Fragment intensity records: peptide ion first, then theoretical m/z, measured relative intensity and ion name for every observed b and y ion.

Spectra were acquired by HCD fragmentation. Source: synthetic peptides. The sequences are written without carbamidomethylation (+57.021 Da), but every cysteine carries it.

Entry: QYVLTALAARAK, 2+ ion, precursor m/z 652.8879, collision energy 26
147.113[6] [y1] / 218.150[7] [y2] / 292.129[51] [b2]
374.251[8] [y3] / 391.198[58] [b3] / 401.251[6] [y8++]
445.288[23] [y4] / 457.793[11] [y9++] / 504.282[14] [b4]
507.327[19] [y10++] / 516.325[46] [y5] / 544.317[2] [b10++]
579.835[12] [b11++] / 588.859[12] [y11++] / 605.329[7] [b5]
629.409[50] [y6] / 676.366[6] [b6] / 700.446[63] [y7]
789.451[6] [b7] / 801.494[100] [y8] / 860.488[3] [b8]
914.578[90] [y9] / 931.525[1] [b9] / 1013.647[66] [y10]
1087.626[4] [b10] / 1158.663[4] [b11] / 1176.710[5] [y11]

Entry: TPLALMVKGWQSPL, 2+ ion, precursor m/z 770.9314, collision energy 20
132.102[1] [y1] / 199.108[4] [b2] / 229.155[100] [y2]
312.192[10] [b3] / 316.187[54] [y3] / 383.229[21] [b4]
444.245[9] [y4] / 496.313[20] [b5] / 579.821[1] [y10++]
613.342[3] [b11++] / 627.353[14] [b6] / 630.325[2] [y5]
656.858[14] [b12++] / 671.881[2] [y12++] / 687.346[9] [y6]
705.384[6] [b13++] / 720.408[4] [y13++] / 726.422[19] [b7]
815.441[15] [y7] / 854.517[9] [b8] / 911.538[2] [b9]
914.509[15] [y8] / 1045.550[18] [y9] / 1097.618[8] [b10]
1158.634[13] [y10] / 1225.676[24] [b11] / 1229.671[7] [y11]
1312.708[35] [b12] / 1342.755[2] [y12]

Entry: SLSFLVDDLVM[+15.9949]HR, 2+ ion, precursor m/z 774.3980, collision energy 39
175.119[57] [y1] / 201.123[100] [b2] / 288.155[65] [b3]
312.178[32] [y2] / 393.700[2] [y6++] / 435.224[13] [b4]
451.213[4] [y7++] / 459.213[18] [y3] / 500.748[7] [y8++]
548.308[6] [b5] / 557.290[5] [y9++] / 558.282[17] [y4]
671.366[25] [y5] / 762.403[2] [b7] / 786.393[25] [y6]
901.420[49] [y7] / 1000.488[43] [y8] / 1113.572[18] [y9]
1260.641[4] [y10] / 1347.673[4] [y11]